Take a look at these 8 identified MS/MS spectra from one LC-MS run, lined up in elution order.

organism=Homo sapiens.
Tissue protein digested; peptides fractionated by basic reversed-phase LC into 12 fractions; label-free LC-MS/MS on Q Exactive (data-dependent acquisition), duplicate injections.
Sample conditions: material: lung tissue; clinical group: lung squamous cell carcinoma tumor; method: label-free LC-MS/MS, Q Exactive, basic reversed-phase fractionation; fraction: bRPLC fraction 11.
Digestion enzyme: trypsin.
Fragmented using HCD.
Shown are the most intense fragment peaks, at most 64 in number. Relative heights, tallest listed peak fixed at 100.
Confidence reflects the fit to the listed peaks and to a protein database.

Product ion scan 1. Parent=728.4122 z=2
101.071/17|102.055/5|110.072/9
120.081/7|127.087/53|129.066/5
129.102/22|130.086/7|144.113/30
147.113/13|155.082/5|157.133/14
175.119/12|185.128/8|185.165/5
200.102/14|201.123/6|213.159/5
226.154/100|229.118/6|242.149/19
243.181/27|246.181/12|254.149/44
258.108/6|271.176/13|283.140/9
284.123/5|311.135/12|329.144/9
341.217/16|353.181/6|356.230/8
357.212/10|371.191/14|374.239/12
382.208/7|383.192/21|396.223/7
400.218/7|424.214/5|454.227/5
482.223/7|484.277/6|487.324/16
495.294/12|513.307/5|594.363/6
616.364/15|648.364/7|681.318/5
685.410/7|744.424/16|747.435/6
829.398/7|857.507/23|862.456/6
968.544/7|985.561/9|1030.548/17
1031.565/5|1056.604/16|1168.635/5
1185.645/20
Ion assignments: 254.149 b2-NH3, 144.113 a1, 243.181 a2, 857.507 y7, 129.102 y1-H2O, 383.192 b3-NH3, 1185.645 y10, 242.149 int. QL, 101.071 Q immonium, 744.424 y6, 1056.604 y9, 487.324 y4, 341.217 int. LQV, 616.364 y5, 200.102 int. AQ, 371.191 int. LQE, 147.113 y1, 271.176 b2, 311.135 int. EAQ-H2O, 246.181 y2, 374.239 y3, 357.212 y3-NH3, 329.144 int. EAQ, 985.561 y8, 356.230 y3-H2O, 130.086 y1-NH3, 400.218 b3, 968.544 y8-NH3, 382.208 b3-H2O, 353.181 int. LQE-H2O, 484.277 y8-H2O++, 229.118 int. VE, 258.108 int. QE, 201.123 int. VE-CO, 102.055 E immonium, 454.227 b4-NH3
Sequence: [Carbamyl]-KVEAQLQELQVK, 0.99
Matched intensity: 59%; Protein's organism: Homo sapiens

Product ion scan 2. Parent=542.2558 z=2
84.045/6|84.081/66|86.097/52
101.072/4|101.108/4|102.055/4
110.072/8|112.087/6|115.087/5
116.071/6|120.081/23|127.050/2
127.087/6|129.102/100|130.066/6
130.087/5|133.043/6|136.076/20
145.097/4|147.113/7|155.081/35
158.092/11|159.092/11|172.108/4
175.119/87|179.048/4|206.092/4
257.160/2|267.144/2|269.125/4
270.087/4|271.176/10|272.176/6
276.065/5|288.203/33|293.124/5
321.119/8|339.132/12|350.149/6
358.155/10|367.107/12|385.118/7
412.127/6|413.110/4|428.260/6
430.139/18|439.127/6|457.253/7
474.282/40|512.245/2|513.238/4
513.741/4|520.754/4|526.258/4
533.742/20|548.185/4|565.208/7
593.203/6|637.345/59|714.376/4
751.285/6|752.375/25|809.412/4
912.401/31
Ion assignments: 175.119 y1, 84.081 K-NH3 immonium, 637.345 y4, 86.097 L/I immonium, 474.282 y3, 288.203 y2, 912.401 y6, 752.375 y5, 136.076 Y immonium, 533.742 p-NH3++, 430.139 b3-NH3, 159.092 W immonium, 158.092 y1-NH3, 271.176 y2-NH3, 457.253 y3-NH3, 439.127 int. C[Carbamidomethyl]DY, 593.203 b4-NH3, 112.087 R-NH3 immonium, 133.043 C(cam) immonium, 350.149 int. YW, 276.065 int. C[Carbamidomethyl]D, 172.108 b1, 101.108 K immonium
Sequence: [Carbamyl]-KC[Carbamidomethyl]DYWIR, 0.99
Matched intensity: 60%; Protein's organism: Homo sapiens

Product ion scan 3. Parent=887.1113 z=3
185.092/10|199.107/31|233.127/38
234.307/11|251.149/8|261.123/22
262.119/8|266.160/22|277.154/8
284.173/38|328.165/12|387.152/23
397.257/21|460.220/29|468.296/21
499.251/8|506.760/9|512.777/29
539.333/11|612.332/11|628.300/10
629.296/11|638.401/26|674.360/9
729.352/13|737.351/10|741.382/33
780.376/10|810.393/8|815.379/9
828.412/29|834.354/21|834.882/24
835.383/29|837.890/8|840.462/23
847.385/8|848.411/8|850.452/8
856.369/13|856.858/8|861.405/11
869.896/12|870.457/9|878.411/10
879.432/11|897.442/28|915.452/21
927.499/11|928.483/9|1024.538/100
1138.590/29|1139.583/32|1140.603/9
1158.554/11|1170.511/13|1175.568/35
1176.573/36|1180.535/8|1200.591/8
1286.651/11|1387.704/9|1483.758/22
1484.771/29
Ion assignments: 1024.538 y10, 284.173 y2, 233.127 int. PY-CO, 1176.573 b13 isotope, 1175.568 b13, 199.107 int. PT, 460.220 int. PTFN, 1484.771 y14 isotope, 512.777 y10++, 1138.590 y11, 897.442 b11-H2O, 638.401 y6, 840.462 y8, 387.152 int. PSSD, 1483.758 y14, 261.123 int. PY, 266.160 y2-H2O, 397.257 y3, 915.452 b11, 468.296 y4, 729.352 b9, 927.499 y9, 539.333 y5, 1158.554 b13-NH3, 185.092 int. SP, 628.300 b14-NH3++, 506.760 b12++, 262.119 int. FN, 499.251 int. PGSAVS
Sequence: SSKGGPGSAVSPYPTFNPSSDVAALHK via the M+1 peak, 0.90
Matched intensity: 61%; Protein's organism: Homo sapiens

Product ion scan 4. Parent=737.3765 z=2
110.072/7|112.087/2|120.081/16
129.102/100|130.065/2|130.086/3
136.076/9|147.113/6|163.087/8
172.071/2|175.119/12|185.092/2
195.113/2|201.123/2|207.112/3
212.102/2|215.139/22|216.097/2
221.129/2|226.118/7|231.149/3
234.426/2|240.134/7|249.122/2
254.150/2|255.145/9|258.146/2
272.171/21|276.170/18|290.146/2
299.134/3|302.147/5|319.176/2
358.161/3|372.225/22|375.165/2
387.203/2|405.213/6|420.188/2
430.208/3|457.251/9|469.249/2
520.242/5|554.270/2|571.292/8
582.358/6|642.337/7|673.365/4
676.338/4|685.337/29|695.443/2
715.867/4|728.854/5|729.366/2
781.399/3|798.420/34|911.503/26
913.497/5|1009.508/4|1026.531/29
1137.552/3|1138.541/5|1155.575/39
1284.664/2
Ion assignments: 1155.575 y10, 798.420 y7, 685.337 y6, 1026.531 y9, 911.503 y8, 272.171 y2, 120.081 F immonium, 175.119 y1, 457.251 y4, 255.145 y2-NH3, 163.087 a1, 571.292 y5, 240.134 int. KE-H2O, 226.118 int. QP, 642.337 y11++, 1138.541 y10-NH3, 302.147 b2-NH3, 1009.508 y9-NH3, 430.208 b3-H2O, 781.399 y7-NH3, 358.161 int. EDL, 172.071 int. NG, 319.176 b2, 258.146 int. KE, 554.270 y5-NH3, 112.087 R-NH3 immonium
Sequence: [Carbamyl]-FKEDLLNNGQPR, 0.99
Matched intensity: 51%; Protein's organism: Homo sapiens

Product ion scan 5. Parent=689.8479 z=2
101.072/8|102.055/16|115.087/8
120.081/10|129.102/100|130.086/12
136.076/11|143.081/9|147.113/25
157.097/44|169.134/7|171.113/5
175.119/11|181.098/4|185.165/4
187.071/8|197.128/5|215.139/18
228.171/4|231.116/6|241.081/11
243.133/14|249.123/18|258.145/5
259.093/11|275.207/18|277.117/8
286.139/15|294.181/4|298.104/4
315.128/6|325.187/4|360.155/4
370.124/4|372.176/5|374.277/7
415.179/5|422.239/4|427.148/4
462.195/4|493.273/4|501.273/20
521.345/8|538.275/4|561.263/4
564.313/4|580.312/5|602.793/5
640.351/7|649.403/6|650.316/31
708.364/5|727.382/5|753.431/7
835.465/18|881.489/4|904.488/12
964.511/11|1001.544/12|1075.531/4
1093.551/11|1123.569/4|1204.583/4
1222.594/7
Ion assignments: 129.102 a1, 157.097 b1, 147.113 y1, 835.465 y7, 275.207 y2, 102.055 E immonium, 286.139 b2, 130.086 y1-NH3, 241.081 int. EE-H2O, 259.093 int. EE, 1093.551 y9, 964.511 y8, 120.081 F immonium, 187.071 int. EG, 521.345 y4, 101.072 Q immonium, 374.277 y3, 1222.594 y10, 315.128 int. GEQ, 649.403 y5, 258.145 a2, 415.179 b3, 602.793 y10-H2O++, 538.275 y9-H2O++, 228.171 int. VK, 462.195 int. GEQF, 1075.531 y9-H2O, 1204.583 y10-H2O
Sequence: [Carbamyl]-LEEEGEQFVKK, 0.99
Matched intensity: 58%; Protein's organism: Homo sapiens

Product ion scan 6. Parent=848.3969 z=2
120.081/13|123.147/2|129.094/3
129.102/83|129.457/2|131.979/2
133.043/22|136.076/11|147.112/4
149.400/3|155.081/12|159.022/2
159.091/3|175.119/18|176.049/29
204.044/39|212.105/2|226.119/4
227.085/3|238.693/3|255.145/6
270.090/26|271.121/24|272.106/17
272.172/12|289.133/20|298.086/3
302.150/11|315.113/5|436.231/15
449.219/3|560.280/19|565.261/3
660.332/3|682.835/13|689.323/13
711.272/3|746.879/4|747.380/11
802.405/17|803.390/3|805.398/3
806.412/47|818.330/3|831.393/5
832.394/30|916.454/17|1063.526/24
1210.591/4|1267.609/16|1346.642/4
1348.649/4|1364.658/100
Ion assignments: 1364.658 y12, 204.044 b1, 176.049 a1, 1063.526 y9, 133.043 C(cam) immonium, 560.280 y5, 175.119 y1, 916.454 y8, 802.405 y7, 1267.609 y11, 120.081 F immonium, 689.323 y6, 682.835 y12++, 155.081 int. PG, 272.172 y2, 302.150 int. PGF, 255.145 y2-NH3, 315.113 b2-NH3, 746.879 y13++, 1210.591 y10, 1346.642 y12-H2O, 449.219 int. PGFF, 212.105 int. NP
Sequence: [Carbamyl]-C[Carbamidomethyl]KPGFFNLESSNPR, 0.99
Matched intensity: 54%; Protein's organism: Homo sapiens

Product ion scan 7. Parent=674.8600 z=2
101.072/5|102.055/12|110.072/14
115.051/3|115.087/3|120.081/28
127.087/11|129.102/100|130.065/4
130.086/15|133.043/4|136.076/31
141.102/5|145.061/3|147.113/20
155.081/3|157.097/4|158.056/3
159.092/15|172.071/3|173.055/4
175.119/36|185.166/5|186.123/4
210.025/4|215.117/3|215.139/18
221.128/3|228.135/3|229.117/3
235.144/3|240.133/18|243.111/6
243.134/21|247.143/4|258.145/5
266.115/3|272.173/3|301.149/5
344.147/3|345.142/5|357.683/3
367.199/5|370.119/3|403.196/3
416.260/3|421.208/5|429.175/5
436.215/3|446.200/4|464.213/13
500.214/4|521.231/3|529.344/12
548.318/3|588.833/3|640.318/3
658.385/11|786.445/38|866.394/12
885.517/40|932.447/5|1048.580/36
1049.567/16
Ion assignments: 885.517 y8, 786.445 y7, 1048.580 y9, 175.119 y1, 136.076 Y immonium, 464.213 b3, 102.055 E immonium, 529.344 y5, 658.385 y6, 101.072 Q immonium, 301.149 b2, 446.200 b3-H2O, 173.055 b1, 588.833 y10++, 145.061 a1, 436.215 a3, 416.260 y4
Sequence: [Carbamyl]-EKYVQELAAVR, 0.90
Matched intensity: 38%; Protein's organism: Homo sapiens

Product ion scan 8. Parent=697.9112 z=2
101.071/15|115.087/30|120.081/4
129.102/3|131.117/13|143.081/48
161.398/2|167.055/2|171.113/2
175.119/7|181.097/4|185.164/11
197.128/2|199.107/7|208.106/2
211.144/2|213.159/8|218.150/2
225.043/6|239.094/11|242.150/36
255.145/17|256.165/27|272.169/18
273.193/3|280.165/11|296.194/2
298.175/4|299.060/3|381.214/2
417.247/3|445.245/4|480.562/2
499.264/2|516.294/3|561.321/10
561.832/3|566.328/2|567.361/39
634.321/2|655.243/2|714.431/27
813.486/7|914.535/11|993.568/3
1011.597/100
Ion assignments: 1011.597 y9, 143.081 b1, 567.361 y5, 242.150 int. LQ, 115.087 a1, 256.165 b2, 714.431 y6, 272.169 y2, 255.145 y2-NH3, 101.071 Q immonium, 914.535 y8, 280.165 int. PTV-H2O, 561.321 y10-H2O++, 175.119 y1, 813.486 y7, 199.107 int. PT, 298.175 int. PTV, 120.081 F immonium, 181.097 int. PT-H2O, 445.245 int. PTVF, 296.194 int. PVV, 197.128 int. PV, 171.113 int. PT-CO
Sequence: [Carbamyl]-VLQPTVFPVVPR, 0.99
Matched intensity: 82%; Protein's organism: Homo sapiens